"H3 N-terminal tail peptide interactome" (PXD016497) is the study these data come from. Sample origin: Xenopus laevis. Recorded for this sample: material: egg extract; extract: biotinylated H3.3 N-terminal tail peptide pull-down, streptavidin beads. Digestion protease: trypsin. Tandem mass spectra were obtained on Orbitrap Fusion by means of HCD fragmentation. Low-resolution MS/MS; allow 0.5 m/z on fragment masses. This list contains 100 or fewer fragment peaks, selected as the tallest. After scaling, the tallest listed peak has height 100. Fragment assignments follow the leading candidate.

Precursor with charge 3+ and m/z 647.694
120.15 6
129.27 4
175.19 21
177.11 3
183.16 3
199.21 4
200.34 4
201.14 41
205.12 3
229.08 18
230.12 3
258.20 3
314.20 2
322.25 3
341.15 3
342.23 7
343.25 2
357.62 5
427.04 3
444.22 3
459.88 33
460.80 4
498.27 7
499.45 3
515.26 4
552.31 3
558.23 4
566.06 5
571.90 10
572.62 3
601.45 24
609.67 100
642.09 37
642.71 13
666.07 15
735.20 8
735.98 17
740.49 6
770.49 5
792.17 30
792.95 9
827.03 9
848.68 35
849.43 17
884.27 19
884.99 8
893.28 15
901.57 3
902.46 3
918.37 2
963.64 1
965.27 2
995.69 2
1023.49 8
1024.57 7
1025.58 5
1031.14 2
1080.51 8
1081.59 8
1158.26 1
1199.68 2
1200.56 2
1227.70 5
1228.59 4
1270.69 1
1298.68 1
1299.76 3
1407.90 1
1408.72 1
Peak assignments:
175.19	y1
515.26	y4
258.20	y4 2+
322.25	y5 2+
357.62	y6 2+
459.88	y8 2+
601.45	y11 2+
666.07	y12 2+
571.90	y15 3+
609.67	y16 3+
229.08	b2
342.23	b3
1023.49	b9
1080.51	b10
1227.70	b11
1298.68	b12
884.27	b16 2+
498.27	y4-NH3
792.17	y14-NH3 2+
201.14	a2
642.09	parent-H2O 3+
120.15	immonium F
1228.59	b11 isotope
Sequence: DILLREGPEGFAQAIRR (0.99)
Formula: C85H141N27O25
Calculated mass: 1940.0592 Da
Backbone bonds with an ion: 11 of 16
Measured neutral mass: 1940.060 Da
Residues the ladder does not order: L4-R5, G7-E9, A14-R16